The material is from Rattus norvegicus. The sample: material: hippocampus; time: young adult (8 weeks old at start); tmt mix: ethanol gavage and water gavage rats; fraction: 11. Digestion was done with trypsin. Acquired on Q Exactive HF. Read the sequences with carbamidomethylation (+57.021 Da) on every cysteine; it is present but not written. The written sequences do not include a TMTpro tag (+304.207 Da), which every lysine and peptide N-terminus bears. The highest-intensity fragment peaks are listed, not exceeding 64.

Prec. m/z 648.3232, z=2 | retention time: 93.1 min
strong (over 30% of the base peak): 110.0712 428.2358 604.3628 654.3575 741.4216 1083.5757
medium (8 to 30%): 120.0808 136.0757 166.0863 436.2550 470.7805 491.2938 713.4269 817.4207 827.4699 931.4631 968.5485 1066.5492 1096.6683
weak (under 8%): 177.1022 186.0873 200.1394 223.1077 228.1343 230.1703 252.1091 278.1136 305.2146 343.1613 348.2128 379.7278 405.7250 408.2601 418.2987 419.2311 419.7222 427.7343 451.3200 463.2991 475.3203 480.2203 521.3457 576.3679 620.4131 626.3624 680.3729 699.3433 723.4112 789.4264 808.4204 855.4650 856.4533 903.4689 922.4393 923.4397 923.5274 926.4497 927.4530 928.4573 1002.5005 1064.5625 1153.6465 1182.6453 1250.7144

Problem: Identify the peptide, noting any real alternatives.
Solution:
- WYYNAAGF (firm)

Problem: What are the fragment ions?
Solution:
mz,ion
654.3575,b2
136.0757,Imm-Y
817.4207,b3
120.0808,Imm-F
931.4631,b4
491.2938,b1
166.0863,y1
223.1077,y2
1002.5005,b5
305.2146,intact tag
626.3624,a2
789.4264,a3
463.2991,a1
903.4689,a4

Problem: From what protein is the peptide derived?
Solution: Cytochrome b-c1 complex subunit 7 (Uqcrb, K3W4V0), residues 20 to 27.

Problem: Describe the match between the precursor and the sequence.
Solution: Taking 648.3226 as the calculated m/z, the error equals +0.9 ppm.

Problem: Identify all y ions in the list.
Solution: y1 and y2.

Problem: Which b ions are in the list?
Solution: b1, b2, b3, b4 and b5.